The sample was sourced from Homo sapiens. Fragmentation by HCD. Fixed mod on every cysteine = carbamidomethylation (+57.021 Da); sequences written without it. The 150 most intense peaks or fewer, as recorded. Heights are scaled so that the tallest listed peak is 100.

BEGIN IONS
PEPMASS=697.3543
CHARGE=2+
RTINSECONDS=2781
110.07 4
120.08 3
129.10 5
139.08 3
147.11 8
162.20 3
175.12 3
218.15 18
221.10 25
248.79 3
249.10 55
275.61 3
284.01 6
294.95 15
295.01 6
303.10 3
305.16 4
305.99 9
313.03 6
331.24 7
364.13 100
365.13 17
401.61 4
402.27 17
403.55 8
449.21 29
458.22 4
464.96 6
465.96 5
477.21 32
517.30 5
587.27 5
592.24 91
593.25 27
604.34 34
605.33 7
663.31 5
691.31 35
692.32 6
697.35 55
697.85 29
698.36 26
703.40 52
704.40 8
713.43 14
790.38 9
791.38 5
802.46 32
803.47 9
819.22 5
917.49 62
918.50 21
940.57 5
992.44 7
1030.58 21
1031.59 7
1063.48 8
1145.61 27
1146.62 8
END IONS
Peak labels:
y1: 147.11
y2: 218.15
y3: 331.24
y4: 402.27
y5: 517.30
y6: 604.34
y7: 703.40
y8: 802.46
y9: 917.49
y10: 1030.58
y11: 1145.61
b2: 249.10
b3: 364.13
b4: 477.21
b5: 592.24
b6: 691.31
b7: 790.38
b9: 992.44
b10: 1063.48
y1-H2O: 129.10
a2: 221.10
a4: 449.21
a6: 663.31
precursor++: 697.35
imm. H: 110.07
b3 isotope: 365.13
b5 isotope: 593.25
y6 isotope: 605.33
b6 isotope: 692.32
precursor++ isotope: 697.85
precursor++ 2nd isotope: 698.36
y7 isotope: 704.40
b7 isotope: 791.38
y8 isotope: 803.47
y9 isotope: 918.50
y10 isotope: 1031.59
y11 isotope: 1146.62
Best candidate: (pyro)-QHDLDVVSDALAK
Confidence: 0.99
Other candidates: none
Formula: C60H96N16O22 | Calculated mass: 1392.6885 Da | Precursor mass error: +4.0 ppm | Bonds covered: 11 of 12 | Residues whose order the peaks leave open: Q1-H2